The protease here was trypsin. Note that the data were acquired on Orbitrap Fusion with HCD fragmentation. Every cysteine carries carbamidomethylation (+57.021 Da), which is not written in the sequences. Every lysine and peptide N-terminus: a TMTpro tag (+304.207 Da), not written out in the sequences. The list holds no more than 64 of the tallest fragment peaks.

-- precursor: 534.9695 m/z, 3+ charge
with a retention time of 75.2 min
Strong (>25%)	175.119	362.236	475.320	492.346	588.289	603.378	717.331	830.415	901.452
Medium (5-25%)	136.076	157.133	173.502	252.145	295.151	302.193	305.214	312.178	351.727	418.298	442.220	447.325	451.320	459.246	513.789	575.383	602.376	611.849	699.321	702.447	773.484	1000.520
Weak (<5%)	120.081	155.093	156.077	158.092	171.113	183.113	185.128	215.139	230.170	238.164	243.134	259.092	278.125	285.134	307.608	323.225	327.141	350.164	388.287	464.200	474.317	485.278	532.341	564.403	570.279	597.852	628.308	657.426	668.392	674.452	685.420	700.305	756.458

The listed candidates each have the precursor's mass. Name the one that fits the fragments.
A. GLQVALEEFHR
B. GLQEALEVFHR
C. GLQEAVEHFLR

Option A. b and y ion matches: 13 for A, 7 for B and 5 for C.

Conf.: 99%
Peak identities: 120.081 imm F, 157.133 internal-AL-CO, 158.092 y(1)-NH3, 171.113 internal-VA, 175.119 y(1), 185.128 internal-AL, 215.139 internal-LE-CO, 243.134 internal-LE, 259.092 internal-EE, 285.134 internal-FH, 295.151 y(2)-NH3, 305.214 tag ion, 312.178 y(2), 350.164 y(5)-H2O^2+, 362.236 b(1), 442.220 y(3)-NH3, 447.325 a(2), 459.246 y(3), 475.320 b(2), 570.279 y(4)-H2O, 575.383 a(3), 588.289 y(4), 603.378 b(3), 674.452 a(4), 685.420 b(4)-NH3, 699.321 y(5)-H2O, 700.305 y(5)-NH3, 702.447 b(4), 717.331 y(5), 756.458 b(5)-NH3, 773.484 b(5), 830.415 y(6), 901.452 y(7), 1000.520 y(8)